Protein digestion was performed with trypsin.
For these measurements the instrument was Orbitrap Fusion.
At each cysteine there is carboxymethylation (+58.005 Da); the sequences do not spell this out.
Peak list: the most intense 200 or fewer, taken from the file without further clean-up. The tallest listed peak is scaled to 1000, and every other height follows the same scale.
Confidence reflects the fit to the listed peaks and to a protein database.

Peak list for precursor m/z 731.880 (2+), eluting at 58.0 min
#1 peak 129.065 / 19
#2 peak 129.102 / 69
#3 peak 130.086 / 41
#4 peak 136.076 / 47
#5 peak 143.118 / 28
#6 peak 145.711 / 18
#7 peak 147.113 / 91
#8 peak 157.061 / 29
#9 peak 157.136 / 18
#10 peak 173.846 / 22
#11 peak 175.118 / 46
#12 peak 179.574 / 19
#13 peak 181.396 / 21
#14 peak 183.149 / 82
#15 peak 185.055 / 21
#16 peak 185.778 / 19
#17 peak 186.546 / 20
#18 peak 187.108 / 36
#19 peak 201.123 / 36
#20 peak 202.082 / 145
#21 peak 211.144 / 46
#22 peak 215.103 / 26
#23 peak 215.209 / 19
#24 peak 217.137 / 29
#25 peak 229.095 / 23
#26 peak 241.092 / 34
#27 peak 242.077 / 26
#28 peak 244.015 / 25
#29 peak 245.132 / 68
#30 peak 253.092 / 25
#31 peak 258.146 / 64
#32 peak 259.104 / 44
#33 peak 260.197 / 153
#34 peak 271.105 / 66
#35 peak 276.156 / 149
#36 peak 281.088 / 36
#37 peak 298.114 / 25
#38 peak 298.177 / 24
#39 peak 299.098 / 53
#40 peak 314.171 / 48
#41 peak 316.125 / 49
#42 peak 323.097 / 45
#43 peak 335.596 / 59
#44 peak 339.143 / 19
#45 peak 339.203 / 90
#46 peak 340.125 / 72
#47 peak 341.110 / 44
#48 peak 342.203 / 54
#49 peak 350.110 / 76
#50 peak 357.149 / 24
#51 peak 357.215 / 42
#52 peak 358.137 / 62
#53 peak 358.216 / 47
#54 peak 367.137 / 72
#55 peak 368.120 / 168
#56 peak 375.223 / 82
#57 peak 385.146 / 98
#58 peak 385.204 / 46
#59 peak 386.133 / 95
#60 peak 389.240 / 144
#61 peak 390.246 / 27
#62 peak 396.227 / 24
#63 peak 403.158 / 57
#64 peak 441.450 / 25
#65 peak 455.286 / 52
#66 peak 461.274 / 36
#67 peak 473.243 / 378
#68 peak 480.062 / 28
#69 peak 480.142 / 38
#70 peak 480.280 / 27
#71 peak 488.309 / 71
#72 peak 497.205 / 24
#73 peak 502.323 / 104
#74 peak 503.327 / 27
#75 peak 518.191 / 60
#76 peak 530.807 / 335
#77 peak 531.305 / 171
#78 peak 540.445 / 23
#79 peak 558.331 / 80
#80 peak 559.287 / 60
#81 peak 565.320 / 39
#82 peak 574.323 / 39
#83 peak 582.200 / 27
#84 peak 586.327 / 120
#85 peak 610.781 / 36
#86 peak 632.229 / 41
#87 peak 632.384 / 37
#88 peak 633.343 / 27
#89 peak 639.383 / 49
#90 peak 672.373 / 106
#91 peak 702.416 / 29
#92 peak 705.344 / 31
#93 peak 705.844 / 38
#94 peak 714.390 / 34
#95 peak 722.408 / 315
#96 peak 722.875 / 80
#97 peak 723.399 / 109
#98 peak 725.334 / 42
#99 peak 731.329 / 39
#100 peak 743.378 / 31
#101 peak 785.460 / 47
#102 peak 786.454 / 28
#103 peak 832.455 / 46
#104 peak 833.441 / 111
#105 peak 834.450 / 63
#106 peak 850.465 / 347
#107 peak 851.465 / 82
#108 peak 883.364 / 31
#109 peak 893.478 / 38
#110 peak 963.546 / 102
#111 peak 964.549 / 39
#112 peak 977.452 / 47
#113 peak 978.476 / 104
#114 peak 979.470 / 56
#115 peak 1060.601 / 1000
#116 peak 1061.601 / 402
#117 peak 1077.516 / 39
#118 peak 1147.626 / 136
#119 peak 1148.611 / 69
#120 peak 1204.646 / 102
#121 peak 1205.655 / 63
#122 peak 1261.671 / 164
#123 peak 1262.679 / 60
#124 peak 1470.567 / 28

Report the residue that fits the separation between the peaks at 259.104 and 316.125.
Peak-to-peak difference 57.021; matches glycine (G), residue mass 57.021.

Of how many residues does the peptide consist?
14 amino acid residues.

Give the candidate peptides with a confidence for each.
SNGGSPIQGYIIEK
Est. probability: 99%

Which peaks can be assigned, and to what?
1060.601: y9; 1061.601: y9 13C; 850.465: y7; 530.807: y9(2+); 722.408: y6; 531.305: y9(2+) 13C; 1261.671: y12; 276.156: y2; 202.082: b2; 389.240: y3; 1147.626: y10; 833.441: y7-NH3; 672.373: internal PIQGYI; 502.323: y4; 1204.646: y11; 963.546: y8; 385.146: b5-H2O; 386.133: b5-NH3; 147.113: y1; 339.203: internal PIQ; 183.149: internal PI-CO; 851.465: y7 13C; 722.875: prec-H2O(2+); 129.102: y1-H2O; 258.146: y2-H2O; 1205.655: y11 13C; 834.450: y7-NH3 13C; 559.287: internal PIQGY; 1262.679: y12 13C; 403.158: b5; 299.098: b4-NH3; 316.125: b4; 136.076: Imm-Y; 832.455: y7-H2O; 211.144: internal PI; 259.104: b3; 130.086: y1-NH3; 565.320: y10-H2O(2+); 964.549: y8 13C; 574.323: y10(2+); 241.092: b3-H2O; 503.327: y4 13C; 390.246: y3 13C; 242.077: b3-NH3; 298.114: b4-H2O; 298.177: internal SPI; 396.227: internal PIQG; 229.095: internal NGG; 185.055: b2-NH3

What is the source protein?
Titin (A0A480SN35), residues 10095 to 10108; the same sequence is also encoded elsewhere (other genes: 19).

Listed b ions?
b2, b3, b4 and b5.

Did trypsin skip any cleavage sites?
Zero.

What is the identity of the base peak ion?
mz=1060.601; ion=y9; description=the last 9 residues (PIQGYIIEK), charge 1+